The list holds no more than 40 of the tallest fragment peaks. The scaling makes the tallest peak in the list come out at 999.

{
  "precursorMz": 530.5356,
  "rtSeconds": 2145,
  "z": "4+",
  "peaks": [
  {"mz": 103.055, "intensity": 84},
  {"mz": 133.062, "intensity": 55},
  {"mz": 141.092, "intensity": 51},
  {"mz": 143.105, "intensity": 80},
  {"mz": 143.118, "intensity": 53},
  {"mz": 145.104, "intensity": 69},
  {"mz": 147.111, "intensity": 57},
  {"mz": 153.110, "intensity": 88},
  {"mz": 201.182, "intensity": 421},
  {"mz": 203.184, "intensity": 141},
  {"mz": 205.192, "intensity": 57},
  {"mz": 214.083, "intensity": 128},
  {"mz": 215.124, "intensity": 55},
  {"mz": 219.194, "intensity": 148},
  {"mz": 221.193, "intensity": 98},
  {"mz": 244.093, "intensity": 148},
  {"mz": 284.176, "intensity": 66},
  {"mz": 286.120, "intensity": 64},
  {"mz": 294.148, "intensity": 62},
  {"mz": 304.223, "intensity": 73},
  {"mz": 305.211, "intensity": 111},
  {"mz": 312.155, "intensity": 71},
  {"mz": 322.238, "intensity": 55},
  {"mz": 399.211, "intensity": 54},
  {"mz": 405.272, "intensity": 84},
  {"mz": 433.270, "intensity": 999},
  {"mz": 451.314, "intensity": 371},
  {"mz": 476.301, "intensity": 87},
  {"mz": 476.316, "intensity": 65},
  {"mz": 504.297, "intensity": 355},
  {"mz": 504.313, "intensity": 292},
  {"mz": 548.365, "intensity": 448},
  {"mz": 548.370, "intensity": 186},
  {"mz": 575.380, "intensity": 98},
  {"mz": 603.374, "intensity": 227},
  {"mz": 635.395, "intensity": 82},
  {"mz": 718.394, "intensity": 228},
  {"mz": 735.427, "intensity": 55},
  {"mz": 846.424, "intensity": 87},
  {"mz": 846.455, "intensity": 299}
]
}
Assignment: (itraq8)-QAVDQISSGFFSPK(itraq8)
Match confidence: 0.99
Next best: nothing close
Formula: C82[13C]14H151N23[15N]2O28
Theoretical neutral mass: 2118.1571 Da
Precursor mass error: -20.6 ppm
Intensity explained: 51%
Bonds covered: 8 of 13
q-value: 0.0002
Species: Rattus norvegicus
Matched peaks:
int DQ 244.09
intact tag 305.21
a1 405.27
b1 433.27
y1 451.31
a2 476.32
b2 504.31
y2 548.37
a3 575.38
b3 603.37
y3 635.40
b4 718.39
b5 846.46

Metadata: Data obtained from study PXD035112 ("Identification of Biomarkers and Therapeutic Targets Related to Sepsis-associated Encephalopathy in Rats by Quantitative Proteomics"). This sample is of Rattus norvegicus origin. The digesting enzyme was trypsin. Spectra were acquired on TripleTOF 5600.